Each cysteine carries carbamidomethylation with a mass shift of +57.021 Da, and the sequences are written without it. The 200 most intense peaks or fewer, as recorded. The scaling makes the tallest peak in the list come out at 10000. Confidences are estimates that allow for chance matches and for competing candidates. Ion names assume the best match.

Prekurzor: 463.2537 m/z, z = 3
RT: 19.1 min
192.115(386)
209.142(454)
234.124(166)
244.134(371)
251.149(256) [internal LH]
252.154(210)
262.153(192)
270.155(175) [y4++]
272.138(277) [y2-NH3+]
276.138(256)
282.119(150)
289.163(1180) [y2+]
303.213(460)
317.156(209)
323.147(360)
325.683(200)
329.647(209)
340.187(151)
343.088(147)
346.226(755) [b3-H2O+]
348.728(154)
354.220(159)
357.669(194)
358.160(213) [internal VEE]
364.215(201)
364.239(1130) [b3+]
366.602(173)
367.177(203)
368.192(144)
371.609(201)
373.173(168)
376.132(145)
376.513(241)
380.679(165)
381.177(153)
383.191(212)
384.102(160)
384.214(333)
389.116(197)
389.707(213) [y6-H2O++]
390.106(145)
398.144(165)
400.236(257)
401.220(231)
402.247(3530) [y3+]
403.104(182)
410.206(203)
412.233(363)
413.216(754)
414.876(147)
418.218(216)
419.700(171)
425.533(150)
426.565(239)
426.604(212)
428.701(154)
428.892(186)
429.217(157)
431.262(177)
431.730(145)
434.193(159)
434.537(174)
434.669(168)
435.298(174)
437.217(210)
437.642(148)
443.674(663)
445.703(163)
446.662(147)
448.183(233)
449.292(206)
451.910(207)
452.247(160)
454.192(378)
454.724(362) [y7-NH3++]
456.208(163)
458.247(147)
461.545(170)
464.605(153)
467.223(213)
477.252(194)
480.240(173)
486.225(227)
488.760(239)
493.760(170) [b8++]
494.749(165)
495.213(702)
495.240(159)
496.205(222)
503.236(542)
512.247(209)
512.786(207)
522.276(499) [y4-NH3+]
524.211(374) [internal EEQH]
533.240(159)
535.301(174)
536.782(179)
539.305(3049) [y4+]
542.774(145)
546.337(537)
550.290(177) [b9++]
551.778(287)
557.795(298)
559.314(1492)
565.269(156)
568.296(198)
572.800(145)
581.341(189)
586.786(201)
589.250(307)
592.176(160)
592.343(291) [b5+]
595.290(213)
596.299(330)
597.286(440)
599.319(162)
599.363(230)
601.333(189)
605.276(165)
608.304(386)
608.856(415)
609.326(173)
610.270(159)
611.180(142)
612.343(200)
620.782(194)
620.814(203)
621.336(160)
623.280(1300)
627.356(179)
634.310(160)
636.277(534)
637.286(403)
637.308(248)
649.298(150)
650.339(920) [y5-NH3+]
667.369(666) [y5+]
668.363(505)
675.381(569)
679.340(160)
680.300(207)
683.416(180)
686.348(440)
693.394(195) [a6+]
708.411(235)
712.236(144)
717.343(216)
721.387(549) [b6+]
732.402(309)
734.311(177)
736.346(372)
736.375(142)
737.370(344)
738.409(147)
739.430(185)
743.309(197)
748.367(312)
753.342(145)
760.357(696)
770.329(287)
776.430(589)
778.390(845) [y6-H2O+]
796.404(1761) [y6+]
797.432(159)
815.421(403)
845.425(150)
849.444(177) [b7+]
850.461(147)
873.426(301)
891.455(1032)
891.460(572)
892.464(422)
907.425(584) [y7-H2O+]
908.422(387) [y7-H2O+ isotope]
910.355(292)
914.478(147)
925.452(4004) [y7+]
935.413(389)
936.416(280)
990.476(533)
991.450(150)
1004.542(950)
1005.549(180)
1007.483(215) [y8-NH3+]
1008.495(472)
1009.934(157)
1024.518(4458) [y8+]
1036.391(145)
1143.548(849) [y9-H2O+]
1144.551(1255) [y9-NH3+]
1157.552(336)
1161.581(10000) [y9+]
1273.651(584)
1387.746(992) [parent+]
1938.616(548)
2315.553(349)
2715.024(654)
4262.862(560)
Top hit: LLHVEEQHLNR
Match confidence: 0.99
Precursor error: +1.8 ppm | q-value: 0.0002 | Neutral mass: 1386.739 Da

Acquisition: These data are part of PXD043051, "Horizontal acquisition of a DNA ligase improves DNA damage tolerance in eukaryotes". The origin of the sample is Adineta vaga. Experimental condition: material: whole animal soluble protein extract. Protein digestion was performed with trypsin. The instrument in this experiment was timsTOF Pro.